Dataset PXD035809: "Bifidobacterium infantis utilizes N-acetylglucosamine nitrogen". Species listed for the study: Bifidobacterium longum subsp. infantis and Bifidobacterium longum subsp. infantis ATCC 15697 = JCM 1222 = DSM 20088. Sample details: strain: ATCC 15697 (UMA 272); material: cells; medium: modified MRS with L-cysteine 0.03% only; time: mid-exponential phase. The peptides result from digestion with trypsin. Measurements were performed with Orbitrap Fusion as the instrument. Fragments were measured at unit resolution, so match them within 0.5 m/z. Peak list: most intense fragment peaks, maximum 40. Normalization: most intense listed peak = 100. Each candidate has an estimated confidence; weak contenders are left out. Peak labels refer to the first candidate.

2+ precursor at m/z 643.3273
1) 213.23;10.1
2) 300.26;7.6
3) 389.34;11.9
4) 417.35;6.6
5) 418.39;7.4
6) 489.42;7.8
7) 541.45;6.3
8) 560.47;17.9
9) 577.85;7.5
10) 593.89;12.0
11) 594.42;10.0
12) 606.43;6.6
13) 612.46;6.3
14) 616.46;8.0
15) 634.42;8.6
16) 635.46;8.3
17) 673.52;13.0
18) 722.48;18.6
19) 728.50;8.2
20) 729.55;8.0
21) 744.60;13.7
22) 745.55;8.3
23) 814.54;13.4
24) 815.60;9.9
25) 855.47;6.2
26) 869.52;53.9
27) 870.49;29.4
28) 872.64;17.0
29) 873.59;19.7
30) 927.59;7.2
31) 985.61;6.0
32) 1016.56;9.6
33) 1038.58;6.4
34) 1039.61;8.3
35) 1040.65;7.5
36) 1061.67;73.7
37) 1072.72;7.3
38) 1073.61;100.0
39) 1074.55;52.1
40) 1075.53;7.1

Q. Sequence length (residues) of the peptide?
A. 11 amino acid residues.

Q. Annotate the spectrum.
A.
ion	m/z
b2+	213.23
a4+	389.34
b4+	417.35
y10++	593.89
precursor-H2O++	634.42
y6+	722.48
y7+	869.52
y7+ isotope	870.49
b8+	985.61
y8+	1016.56
y9+	1073.61
y9+ isotope	1074.55

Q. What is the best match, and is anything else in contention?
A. VLGFFEEYGPK (high, 99%)

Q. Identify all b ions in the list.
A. b2, b4 and b8.

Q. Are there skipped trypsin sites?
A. Missed sites: 0.

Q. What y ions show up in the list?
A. y6, y7, y8, y9 and y10.